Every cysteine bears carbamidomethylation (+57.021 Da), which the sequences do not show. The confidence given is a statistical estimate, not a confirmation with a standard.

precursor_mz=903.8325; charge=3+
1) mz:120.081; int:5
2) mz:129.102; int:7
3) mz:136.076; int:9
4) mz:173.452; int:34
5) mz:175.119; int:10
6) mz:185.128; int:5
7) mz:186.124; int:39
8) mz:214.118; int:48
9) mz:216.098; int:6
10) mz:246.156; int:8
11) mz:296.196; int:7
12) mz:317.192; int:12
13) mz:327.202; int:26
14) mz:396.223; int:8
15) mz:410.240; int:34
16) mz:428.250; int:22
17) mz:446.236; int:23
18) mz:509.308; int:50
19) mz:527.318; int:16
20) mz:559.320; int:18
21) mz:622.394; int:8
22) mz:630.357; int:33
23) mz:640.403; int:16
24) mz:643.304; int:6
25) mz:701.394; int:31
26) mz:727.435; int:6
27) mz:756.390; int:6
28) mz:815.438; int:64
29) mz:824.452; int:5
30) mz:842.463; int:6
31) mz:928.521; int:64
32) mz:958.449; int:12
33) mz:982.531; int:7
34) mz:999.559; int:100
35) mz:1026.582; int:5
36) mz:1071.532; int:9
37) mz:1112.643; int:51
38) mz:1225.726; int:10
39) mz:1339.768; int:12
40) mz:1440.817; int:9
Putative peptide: NVLTVISDIADQTNLLALNAAIEAAR [high, 99%]
Precursor error: +1.8 ppm | Matched intensity: 88% | Measured neutral mass: 2708.476 Da | Order not fixed by the main ion series: N1-V2, I9-A10, D11-Q12
Fragment matches:
1) mz:120.081; int:5; ion:?
2) mz:129.102; int:7; ion:?
3) mz:136.076; int:9; ion:?
4) mz:173.452; int:34; ion:?
5) mz:175.119; int:10; ion:y1
6) mz:185.128; int:5; ion:internal IA
7) mz:186.124; int:39; ion:a2
8) mz:214.118; int:48; ion:b2
9) mz:216.098; int:6; ion:internal TN
10) mz:246.156; int:8; ion:y2
11) mz:296.196; int:7; ion:?
12) mz:317.192; int:12; ion:y3
13) mz:327.202; int:26; ion:b3
14) mz:396.223; int:8; ion:?
15) mz:410.240; int:34; ion:b4-H2O
16) mz:428.250; int:22; ion:b4
17) mz:446.236; int:23; ion:y4
18) mz:509.308; int:50; ion:b5-H2O
19) mz:527.318; int:16; ion:b5
20) mz:559.320; int:18; ion:y5
21) mz:622.394; int:8; ion:b6-H2O
22) mz:630.357; int:33; ion:y6
23) mz:640.403; int:16; ion:b6
24) mz:643.304; int:6; ion:?
25) mz:701.394; int:31; ion:y7
26) mz:727.435; int:6; ion:b7
27) mz:756.390; int:6; ion:?
28) mz:815.438; int:64; ion:y8
29) mz:824.452; int:5; ion:b8-H2O
30) mz:842.463; int:6; ion:b8
31) mz:928.521; int:64; ion:y9
32) mz:958.449; int:12; ion:?
33) mz:982.531; int:7; ion:y10-NH3
34) mz:999.559; int:100; ion:y10
35) mz:1026.582; int:5; ion:b10
36) mz:1071.532; int:9; ion:?
37) mz:1112.643; int:51; ion:y11
38) mz:1225.726; int:10; ion:y12
39) mz:1339.768; int:12; ion:y13
40) mz:1440.817; int:9; ion:y14

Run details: Species listed for the study: Sulfurospirillum multivorans and Sulfurospirillum cavolei NBRC 109482. Proteomics of Sulfurospirillum multivorans and Sulfurospirillum cavolei to study fermentative hydrogen production. Cells were grown on pyruvate alone (fermentation) or pyruvate with fumarate as electron acceptor (respiration), and their proteomes were compared to identify the hydrogenase and enzymes involved in fermentation. Sample conditions: material: cells; extract: crude extract, short SDS gel cleanup. Proteolytic enzyme: trypsin. The instrument in this experiment was Orbitrap Fusion; ions were fragmented by HCD.